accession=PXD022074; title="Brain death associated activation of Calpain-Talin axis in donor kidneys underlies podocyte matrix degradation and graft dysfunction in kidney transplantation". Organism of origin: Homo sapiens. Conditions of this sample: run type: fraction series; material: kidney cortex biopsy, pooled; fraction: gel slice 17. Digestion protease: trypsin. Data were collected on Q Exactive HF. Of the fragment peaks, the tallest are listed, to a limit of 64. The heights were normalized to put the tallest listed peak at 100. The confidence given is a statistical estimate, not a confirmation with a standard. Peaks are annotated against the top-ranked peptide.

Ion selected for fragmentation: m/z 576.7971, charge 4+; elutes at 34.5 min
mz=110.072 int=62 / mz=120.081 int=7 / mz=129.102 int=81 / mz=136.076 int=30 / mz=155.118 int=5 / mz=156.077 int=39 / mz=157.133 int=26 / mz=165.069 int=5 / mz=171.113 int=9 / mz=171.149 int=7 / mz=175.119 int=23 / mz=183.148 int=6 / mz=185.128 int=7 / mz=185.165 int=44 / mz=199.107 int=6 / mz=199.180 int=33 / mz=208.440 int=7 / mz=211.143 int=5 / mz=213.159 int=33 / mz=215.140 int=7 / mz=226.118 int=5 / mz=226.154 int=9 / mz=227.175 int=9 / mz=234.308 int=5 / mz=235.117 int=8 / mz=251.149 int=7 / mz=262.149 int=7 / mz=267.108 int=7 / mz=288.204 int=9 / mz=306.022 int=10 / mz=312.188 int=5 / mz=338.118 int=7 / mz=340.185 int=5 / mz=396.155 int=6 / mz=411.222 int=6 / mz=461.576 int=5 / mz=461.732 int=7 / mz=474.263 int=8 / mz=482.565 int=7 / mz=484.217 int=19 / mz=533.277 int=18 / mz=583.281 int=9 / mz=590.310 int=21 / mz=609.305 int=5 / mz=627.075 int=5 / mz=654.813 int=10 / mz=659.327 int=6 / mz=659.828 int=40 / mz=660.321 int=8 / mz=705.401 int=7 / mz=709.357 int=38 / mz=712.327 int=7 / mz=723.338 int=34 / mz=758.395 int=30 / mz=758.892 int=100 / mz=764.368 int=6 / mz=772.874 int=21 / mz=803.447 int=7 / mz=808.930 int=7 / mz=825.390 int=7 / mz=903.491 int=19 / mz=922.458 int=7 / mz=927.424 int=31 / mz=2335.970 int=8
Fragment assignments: 110.072 is Imm-H, 156.077 is y1, 226.154 is b2, 267.108 is y2-H2O, 340.185 is int(PLE), 396.155 is y3-NH3, 411.222 is int(APLE), 461.576 is b13 3+, 461.732 is y8 2+, 484.217 is y4, 583.281 is y5, 659.828 is y12-NH3 2+, 712.327 is y6, 922.458 is y8
Rank 1: KPTPDKC[+57.0215]AADVKAPLEVAQEH (0.90)
Formula: C99H162N28O33S | Calculated monoisotopic mass: 2303.1580 Da | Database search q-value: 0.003 | Order not shown by the fragments: K1-P2, T3-A13, P14-L15, A18-E20